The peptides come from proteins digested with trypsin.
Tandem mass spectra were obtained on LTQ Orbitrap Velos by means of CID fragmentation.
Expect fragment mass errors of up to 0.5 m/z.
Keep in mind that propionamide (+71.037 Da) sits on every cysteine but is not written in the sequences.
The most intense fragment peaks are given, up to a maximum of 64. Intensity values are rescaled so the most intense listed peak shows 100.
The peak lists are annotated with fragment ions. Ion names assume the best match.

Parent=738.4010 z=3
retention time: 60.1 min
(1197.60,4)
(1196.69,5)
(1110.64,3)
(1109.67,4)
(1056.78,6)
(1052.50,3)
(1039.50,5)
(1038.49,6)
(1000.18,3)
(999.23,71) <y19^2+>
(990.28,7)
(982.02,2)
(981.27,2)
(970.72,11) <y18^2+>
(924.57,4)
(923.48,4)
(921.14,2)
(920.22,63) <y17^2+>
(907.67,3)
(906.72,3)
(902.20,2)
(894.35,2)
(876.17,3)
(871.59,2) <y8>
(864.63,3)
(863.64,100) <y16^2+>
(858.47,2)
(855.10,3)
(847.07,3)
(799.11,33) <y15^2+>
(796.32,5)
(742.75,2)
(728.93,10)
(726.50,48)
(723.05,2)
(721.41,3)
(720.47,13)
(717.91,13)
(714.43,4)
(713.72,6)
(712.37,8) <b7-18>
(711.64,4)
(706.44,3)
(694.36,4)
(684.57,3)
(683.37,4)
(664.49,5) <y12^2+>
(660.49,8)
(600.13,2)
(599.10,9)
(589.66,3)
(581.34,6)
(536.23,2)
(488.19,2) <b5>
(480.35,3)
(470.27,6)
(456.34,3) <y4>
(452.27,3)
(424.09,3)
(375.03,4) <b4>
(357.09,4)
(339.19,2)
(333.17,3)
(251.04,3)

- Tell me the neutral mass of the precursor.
  Evaluating 3 × (m/z − 1.00728) gives 2212.181 Da.

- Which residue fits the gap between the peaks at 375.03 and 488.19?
  A difference of 113.16 is observed; it matches leucine or isoleucine (L/I), residue mass 113.08.

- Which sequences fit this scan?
  * TDGTIELGVVVEESEKAPIVK, firm

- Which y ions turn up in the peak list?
  y4, y8, y12, y15, y16, y17, y18 and y19.

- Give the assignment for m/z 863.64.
  At m/z 863.64: y16^2+, corresponding to the last 16 residues (ELGVVVEESEKAPIVK), charge 2+.